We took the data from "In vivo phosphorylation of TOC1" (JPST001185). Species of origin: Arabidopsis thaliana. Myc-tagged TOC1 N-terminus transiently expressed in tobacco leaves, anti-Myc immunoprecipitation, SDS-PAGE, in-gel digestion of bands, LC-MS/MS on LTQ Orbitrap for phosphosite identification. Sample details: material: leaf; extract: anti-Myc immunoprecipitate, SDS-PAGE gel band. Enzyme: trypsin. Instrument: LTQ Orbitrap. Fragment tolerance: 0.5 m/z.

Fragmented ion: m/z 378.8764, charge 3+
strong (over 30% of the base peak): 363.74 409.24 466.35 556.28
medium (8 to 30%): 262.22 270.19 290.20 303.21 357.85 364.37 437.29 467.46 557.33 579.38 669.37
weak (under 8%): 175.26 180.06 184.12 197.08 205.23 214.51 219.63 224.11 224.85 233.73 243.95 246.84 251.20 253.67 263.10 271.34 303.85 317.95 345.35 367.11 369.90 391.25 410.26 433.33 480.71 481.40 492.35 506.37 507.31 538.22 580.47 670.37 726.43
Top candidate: RIPVIM[+15.9949]M[+15.9949]SR
Chance of being right: 99%
Also possible: nothing close
Modifications: oxidation on M6 and oxidation on M7
Elemental formula: C47H87N15O13S2
Monoisotopic mass: 1133.6049 Da
Precursor mass error: +2.2 ppm
Explained intensity: 77%
Cleavages seen: 6 of 8
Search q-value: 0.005
Order not shown by the fragments: R1-I2, S8-R9
Interpreted peaks: b3^2+ at 184.12 | y2 at 262.22 | b5^2+ at 290.20 | b6^2+ at 363.74 | y3-18 at 391.25 | y3 at 409.24 | y3 isotope at 410.26 | y7^2+ at 433.33 | b7^2+ at 437.29 | b4 at 466.35 | b4 isotope at 467.46 | y4-18 at 538.22 | y4 at 556.28 | y4 isotope at 557.33 | b5 at 579.38 | b5 isotope at 580.47 | y5 at 669.37 | y5 isotope at 670.37